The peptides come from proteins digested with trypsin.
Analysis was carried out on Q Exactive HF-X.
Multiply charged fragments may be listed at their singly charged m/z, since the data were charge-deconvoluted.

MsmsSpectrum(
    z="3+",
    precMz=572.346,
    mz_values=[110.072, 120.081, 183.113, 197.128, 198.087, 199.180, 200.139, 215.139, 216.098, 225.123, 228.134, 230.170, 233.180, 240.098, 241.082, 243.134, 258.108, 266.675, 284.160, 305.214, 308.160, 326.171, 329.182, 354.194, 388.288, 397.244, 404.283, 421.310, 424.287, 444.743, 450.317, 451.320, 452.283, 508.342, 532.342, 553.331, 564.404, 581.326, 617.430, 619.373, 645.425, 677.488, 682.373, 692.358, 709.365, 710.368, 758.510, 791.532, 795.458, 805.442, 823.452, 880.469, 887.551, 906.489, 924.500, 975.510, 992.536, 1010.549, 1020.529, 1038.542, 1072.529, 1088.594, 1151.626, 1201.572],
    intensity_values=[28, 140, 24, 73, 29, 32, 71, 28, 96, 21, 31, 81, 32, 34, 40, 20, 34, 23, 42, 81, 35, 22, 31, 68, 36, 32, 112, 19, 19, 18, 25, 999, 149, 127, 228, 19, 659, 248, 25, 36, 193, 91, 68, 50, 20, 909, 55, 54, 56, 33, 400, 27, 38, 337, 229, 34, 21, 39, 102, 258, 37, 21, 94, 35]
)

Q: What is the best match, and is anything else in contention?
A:
#1 [TMTpro]-FEELTNLIK[TMTpro] - 99%

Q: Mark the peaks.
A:
120.081,F immonium
197.128,internal LT-H2O
198.087,internal TN-H2O
200.139,internal NL-CO
215.139,internal LT
216.098,internal TN
225.123,internal EL-H2O
228.134,internal NL
243.134,internal EL
305.214,tag ion
329.182,internal LTN
424.287,a1
451.320,y1
452.283,b1
553.331,a2
564.404,y2
581.326,b2
677.488,y3
682.373,a3
692.358,b3-H2O
710.368,b3
791.532,y4
795.458,a4
805.442,b4-H2O
823.452,b4
906.489,b5-H2O
924.500,b5
1010.549,a6
1020.529,b6-H2O
1038.542,b6
1151.626,b7

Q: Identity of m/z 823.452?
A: Peak at m/z 823.452, assigned b4: the first 4 residues (FEEL), charge 1+.